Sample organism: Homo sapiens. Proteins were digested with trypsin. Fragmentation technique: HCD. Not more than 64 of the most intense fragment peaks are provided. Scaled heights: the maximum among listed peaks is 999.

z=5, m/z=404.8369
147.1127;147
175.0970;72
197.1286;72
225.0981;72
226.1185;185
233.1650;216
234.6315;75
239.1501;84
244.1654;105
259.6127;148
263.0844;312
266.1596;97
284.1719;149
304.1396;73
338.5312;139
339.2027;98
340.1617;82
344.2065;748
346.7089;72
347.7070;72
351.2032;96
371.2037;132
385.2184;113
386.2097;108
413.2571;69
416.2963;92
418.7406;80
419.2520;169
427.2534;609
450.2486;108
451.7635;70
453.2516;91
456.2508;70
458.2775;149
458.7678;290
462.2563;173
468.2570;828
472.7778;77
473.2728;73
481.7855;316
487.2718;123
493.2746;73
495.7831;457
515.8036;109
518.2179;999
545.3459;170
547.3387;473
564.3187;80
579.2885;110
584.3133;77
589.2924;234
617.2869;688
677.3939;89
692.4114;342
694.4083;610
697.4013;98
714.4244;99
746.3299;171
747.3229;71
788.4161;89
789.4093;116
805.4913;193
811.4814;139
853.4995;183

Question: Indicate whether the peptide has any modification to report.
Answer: No modifications to list.

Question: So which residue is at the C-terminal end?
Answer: K = lysine.

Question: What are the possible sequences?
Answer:
* VREQALRHPQLFERLK [99%]

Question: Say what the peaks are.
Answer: 147.1127: y1, 239.1501: b2-NH3, 339.2027: internal PQL, 344.2065: y8 3+, 346.7089: y5 2+, 385.2184: b3, 416.2963: y3, 418.7406: b7-NH3 2+, 427.2534: b7 2+, 458.2775: y7-H2O 2+, 458.7678: y7-NH3 2+, 487.2718: b8-NH3 2+, 495.7831: b8 2+, 515.8036: y8 2+, 545.3459: y4, 584.3133: b5, 692.4114: y5, 697.4013: b6, 805.4913: y6, 853.4995: b7